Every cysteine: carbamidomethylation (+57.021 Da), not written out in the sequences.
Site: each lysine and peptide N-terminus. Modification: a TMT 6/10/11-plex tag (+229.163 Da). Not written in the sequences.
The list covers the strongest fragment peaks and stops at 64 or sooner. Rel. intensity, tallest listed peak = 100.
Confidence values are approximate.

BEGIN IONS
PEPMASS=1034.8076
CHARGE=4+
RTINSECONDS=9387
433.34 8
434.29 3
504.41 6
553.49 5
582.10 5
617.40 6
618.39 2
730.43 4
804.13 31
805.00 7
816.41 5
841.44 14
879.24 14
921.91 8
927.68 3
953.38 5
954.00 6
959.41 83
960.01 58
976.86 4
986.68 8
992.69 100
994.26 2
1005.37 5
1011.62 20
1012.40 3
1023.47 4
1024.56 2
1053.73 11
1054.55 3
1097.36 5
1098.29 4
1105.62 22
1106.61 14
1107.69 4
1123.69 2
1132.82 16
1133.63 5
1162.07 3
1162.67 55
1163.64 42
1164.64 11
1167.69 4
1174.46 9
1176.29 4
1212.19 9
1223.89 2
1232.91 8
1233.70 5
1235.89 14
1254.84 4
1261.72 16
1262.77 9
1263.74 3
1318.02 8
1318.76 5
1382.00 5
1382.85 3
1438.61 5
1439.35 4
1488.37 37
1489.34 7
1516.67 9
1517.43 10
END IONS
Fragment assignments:
433.34  y2+ +GK
504.41  y3+ +A
617.40  y4+ +L
730.43  y5+ +I
1105.62  y8+ +PYD
553.49  y8++
1162.67  y9+ +G
1261.72  y10+ +V
1023.47  b6+
804.13  b9++ +PEK
1053.73  b14++
1132.82  b16++ +SA
1176.29  b17++ +S
1232.91  b18++ +L
1516.67  b24++
1005.37  b6-H2O+
434.29  y2+ M+1
618.39  y4+ M+1
1024.56  b6+ M+1
1106.61  y8+ M+1
1163.64  y9+ M+1
1262.77  y10+ M+1
Proposed sequence: FCEELDPEKPSDSLSASLGLQLVGPYDILAGK, probability 99%
Calculated mass: 4135.2007 Da
Matched intensity: 35%
Cleavages seen: 13 of 31
Protein match: Histone PARylation factor 1 (HPF1, Q9NWY4)
Protein's organism: Homo sapiens

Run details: The sample comes from Homo sapiens. Sample conditions: fraction: 17. Protease for the digest: trypsin. Precursors were fragmented using CID; instrument: Orbitrap Fusion Lumos. Fragment m/z values are accurate only to about 0.5.